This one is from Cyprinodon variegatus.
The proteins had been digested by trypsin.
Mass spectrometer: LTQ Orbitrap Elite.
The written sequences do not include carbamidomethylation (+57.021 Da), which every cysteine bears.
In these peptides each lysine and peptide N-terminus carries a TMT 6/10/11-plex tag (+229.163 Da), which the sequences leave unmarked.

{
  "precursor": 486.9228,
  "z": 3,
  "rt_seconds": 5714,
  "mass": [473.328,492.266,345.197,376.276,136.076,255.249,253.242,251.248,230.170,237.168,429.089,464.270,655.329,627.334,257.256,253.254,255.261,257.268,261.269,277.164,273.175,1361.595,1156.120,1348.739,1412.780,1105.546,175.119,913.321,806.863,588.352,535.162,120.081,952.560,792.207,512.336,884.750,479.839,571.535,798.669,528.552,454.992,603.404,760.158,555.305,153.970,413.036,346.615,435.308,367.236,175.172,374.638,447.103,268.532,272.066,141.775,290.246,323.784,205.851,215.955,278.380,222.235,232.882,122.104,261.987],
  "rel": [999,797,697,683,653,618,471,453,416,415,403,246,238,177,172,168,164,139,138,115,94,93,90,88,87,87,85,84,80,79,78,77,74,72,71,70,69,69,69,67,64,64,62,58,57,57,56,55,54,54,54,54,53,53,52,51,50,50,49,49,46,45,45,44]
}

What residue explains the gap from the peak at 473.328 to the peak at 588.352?
The spacing comes out at 115.024. That corresponds to aspartate (D), residue mass 115.027.

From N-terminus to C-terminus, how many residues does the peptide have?
8 residues long.

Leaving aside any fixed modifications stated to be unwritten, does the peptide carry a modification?
No reportable modification.

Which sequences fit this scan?
DFYTDDPK
How sure: almost certain, 98%

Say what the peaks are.
mz,ion
473.328,y2
492.266,b2
345.197,b1
376.276,y1
136.076,Imm-Y
230.170,cleaved tag
237.168,y2++
464.270,a2
655.329,b3
627.334,a3
588.352,y3
120.081,Imm-F